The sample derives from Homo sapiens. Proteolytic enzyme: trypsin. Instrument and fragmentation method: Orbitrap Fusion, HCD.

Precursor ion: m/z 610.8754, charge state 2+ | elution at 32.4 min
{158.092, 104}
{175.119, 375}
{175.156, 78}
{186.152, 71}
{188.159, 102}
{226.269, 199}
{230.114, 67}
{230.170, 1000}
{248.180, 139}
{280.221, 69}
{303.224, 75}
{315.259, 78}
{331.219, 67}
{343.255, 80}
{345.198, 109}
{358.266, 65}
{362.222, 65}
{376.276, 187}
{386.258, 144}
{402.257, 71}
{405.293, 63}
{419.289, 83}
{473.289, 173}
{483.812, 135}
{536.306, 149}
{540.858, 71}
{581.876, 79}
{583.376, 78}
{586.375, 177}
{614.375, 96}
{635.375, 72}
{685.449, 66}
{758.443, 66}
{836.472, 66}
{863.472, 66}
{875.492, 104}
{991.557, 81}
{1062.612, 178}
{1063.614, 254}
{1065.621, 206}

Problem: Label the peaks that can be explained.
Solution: y1 = 376.28 | y2 = 536.31 | y3 = 635.38 | b1 = 331.22 | b2 = 402.26 | b3 = 473.29 | b4 = 586.38 | b5 = 685.45 | y1-H2O = 358.27 | a1 = 303.22 | whole tag = 230.17

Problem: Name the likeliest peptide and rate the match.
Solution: (tmt)-TAALVC(cam)K(tmt)
P(correct): 99%

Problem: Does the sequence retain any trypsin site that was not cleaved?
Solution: No missed cleavages.

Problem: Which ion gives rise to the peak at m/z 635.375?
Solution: m/z 635.375 is identified as y3, representing the last 3 residues (VCK), charge 1+.

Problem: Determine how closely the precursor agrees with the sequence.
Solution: Calculation gives m/z 610.8755, hence an error of -0.1 ppm.

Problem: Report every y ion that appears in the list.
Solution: y1, y2 and y3.